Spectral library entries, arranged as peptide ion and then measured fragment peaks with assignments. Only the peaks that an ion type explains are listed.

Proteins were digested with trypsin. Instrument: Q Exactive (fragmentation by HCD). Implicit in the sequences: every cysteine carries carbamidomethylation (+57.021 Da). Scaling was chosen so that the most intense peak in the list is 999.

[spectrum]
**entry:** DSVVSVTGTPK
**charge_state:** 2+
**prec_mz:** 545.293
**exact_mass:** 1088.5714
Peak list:
- "129.102","369" = y1-H2O+
- "130.087","207" = y1-NH3+
- "147.113","291" = y1+
- "159.076","54" = TG internal
- "159.113","137" = SV-CO internal
- "171.149","180" = VV-CO internal
- "175.072","265" = a2+
- "185.056","174" = b2-H2O+
- "187.108","134" = SV internal
- "199.145","68" = VV internal
- "201.123","77" = VT internal
- "203.066","328" = b2+
- "226.155","194" = y2-H2O+
- "242.114","57" = TGT-H2O internal
- "244.166","999" = y2+
- "256.130","139" = GTP internal
- "260.125","43" = TGT internal
- "274.141","49" = a3+
- "284.124","932" = b3-H2O+
- "302.135","309" = b3+
- "345.213","88" = y3+
- "384.226","176" = y4-H2O+
- "401.207","47" = b4+
- "402.235","66" = y4+
- "485.272","101" = y5-H2O+
- "503.282","271" = y5+
- "584.341","53" = y6-H2O+
- "602.353","188" = y6+
- "671.371","219" = y7-H2O+
- "689.383","857" = y7+
- "770.441","162" = y8-H2O+
- "788.452","657" = y8+
- "887.528","63" = y9+
P(correct): 99%

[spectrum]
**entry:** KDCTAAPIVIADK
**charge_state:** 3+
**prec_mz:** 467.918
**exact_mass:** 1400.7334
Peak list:
- "129.102","999" = y1-H2O+
- "130.087","297" = y1-NH3+
- "147.113","456" = y1+
- "226.118","124" = b2-H2O+
- "244.129","200" = b2+
- "262.140","442" = y2+
- "310.212","272" = PIV internal
- "315.167","178" = y3-H2O+
- "333.177","530" = y3+
- "378.238","113" = y7++
- "399.226","64" = VIAD internal
- "446.261","438" = y4+
- "487.197","96" = b4-H2O+
- "505.208","102" = b4+
- "545.330","540" = y5+
- "558.235","90" = b5-H2O+
- "576.245","240" = b5+
- "619.289","72" = a6+
- "629.271","114" = b6-H2O+
- "647.282","493" = b6+
- "658.414","194" = y6+
- "755.467","189" = y7+
- "857.414","77" = b8+
P(correct): 99%